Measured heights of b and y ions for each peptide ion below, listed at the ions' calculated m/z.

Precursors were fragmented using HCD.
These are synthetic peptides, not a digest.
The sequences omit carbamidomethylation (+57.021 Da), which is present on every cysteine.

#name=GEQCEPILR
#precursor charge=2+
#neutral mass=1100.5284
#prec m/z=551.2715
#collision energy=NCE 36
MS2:
175.1190  24 y1
187.0713  20 b2
249.6736  7 y4(2+)
288.2030  13 y2
315.1299  6 b3
401.2871  6 y3
475.1606  2 b4
498.3398  100 y4
627.3824  29 y5
787.4131  59 y6
915.4717  21 y7
//

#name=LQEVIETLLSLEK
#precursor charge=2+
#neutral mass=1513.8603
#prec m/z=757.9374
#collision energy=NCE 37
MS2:
147.1128  10 y1
242.1499  100 b2
276.1554  13 y2
371.1925  59 b3
389.2395  14 y3
470.2609  10 b4
476.2715  50 y4
589.3555  27 y5
702.4396  12 y6
803.4873  20 y7
932.5299  24 y8
1045.6140  26 y9
1144.6824  10 y10
1273.7250  13 y11
//

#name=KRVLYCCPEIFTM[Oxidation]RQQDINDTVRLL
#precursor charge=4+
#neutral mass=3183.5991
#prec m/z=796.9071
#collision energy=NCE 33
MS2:
132.1019  11 y1
245.1860  7 y2
285.2033  11 b2
330.7132  11 b5(2+)
384.2718  14 b3
401.2871  14 y3
410.7285  43 b6(2+)
490.7439  59 b7(2+)
497.3558  38 b4
500.3555  16 y4
539.2703  16 b8(2+)
601.4032  95 y5
603.7916  100 b9(2+)
660.3336  18 b10(2+)
716.4301  30 y6
733.8678  5 b11(2+)
735.7159  14 y18(3+)
748.0237  5 b17(3+)
809.4225  18 y13(2+)
820.4498  36 b6
830.4730  64 y7
859.9464  42 y14(2+)
933.4805  92 y15(2+)
943.5571  46 y8
980.4805  30 b7
990.0226  53 y16(2+)
1054.5438  23 y17(2+)
1058.5841  9 y9
1103.0703  64 y18(2+)
1121.5320  9 b17(2+)
1183.0856  5 y19(2+)
1206.5758  20 b9
//

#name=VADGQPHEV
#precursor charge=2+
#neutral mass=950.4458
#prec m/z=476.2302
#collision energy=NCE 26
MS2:
171.1128  48 b2
286.1397  8 b3
384.1878  3 y3
417.6907  3 b8(2+)
426.6960  2 y8(2+)
471.2198  5 b5
481.2405  47 y4
666.3206  22 y6
781.3475  100 y7
834.3741  5 b8
852.3846  66 y8
//

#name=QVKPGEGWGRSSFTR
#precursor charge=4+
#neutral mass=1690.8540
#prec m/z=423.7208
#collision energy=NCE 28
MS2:
175.1190  7 y1
276.1666  4 y2
332.8385  2 y8(3+)
405.7145  98 y7(2+)
423.2350  11 y3
446.2180  9 y12(3+)
488.9163  17 y13(3+)
498.7541  43 y8(2+)
510.2671  4 y4
527.2649  100 y9(2+)
591.7861  11 y10(2+)
597.2991  7 y5
620.2969  17 y11(2+)
668.8233  74 y12(2+)
//

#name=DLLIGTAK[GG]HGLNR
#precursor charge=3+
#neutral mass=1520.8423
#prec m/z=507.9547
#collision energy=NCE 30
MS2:
175.1190  3 y1
229.1183  46 b2
289.1619  3 y2
298.6668  2 y5(2+)
342.2024  19 b3
402.2459  1 y3
419.7357  5 y6(2+)
455.2543  8 y7(2+)
459.2674  14 y4
505.7781  16 y8(2+)
534.2889  100 y9(2+)
590.8309  78 y10(2+)
596.3263  21 y5
647.3729  40 y11(2+)
838.4642  5 y6
909.5013  4 y7
1010.5490  1 y8
1067.5704  5 y9
//

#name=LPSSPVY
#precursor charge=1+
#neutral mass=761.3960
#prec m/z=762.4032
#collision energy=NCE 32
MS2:
182.0812  5 y1
211.1441  25 b2
281.1496  19 y2
298.1761  15 b3
378.2024  100 y3
385.2082  31 b4
465.2344  21 y4
482.2609  8 b5
581.3293  25 b6
649.3192  29 y6
//

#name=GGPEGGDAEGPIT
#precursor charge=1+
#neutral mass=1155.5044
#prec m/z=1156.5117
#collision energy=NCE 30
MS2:
212.1030  13 b3
330.2024  60 y3
341.1456  50 b4
387.2238  53 y4
398.1670  38 b5
455.1885  26 b6
516.2664  14 y5
570.2155  40 b7
587.3035  20 y6
641.2526  55 b8
770.2952  100 b9
816.3734  26 y9
827.3166  56 b10
924.3694  11 b11
1037.4534  54 b12
1042.4688  51 y11
//

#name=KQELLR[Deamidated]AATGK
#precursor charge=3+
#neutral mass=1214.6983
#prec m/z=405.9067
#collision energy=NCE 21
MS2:
147.1128  3 y1
188.6132  2 y4(2+)
204.1343  7 y2
224.1317  11 y5(2+)
250.1474  2 b4(2+)
257.1608  2 b2
302.6743  4 y6(2+)
305.1819  20 y3
306.6894  4 b5(2+)
359.2163  3 y7(2+)
376.2191  38 y4
385.2320  7 b6(2+)
386.2034  12 b3
420.7505  1 b7(2+)
447.2562  100 y5
499.2875  79 b4
506.7929  3 b9(2+)
535.3036  4 b10(2+)
544.3090  2 y10(2+)
604.3413  11 y6
612.3715  48 b5
769.4567  1 b6
//

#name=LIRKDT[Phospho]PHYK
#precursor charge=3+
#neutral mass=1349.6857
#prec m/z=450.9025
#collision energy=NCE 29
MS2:
147.1128  49 y1
227.1754  8 b2
272.6476  43 y4(2+)
310.1761  58 y2
313.7029  43 b5(2+)
383.2765  7 b3
404.2098  16 b6(2+)
447.2350  36 y3
511.3715  11 b4
521.2657  44 b8(2+)
544.2878  100 y4
602.7974  13 b9(2+)
619.3081  20 y9(2+)
626.3984  32 b5
//

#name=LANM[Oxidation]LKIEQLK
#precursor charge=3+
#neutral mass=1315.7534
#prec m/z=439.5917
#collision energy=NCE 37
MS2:
147.1128  54 y1
185.1284  34 b2
260.1969  48 y2
315.6947  1 y5(2+)
379.7422  6 y6(2+)
388.2554  25 y3
436.2842  2 y7(2+)
509.8019  5 y8(2+)
517.2980  74 y4
566.8234  2 y9(2+)
630.3821  100 y5
687.3858  4 b6
758.4771  12 y6
871.5612  8 y7
//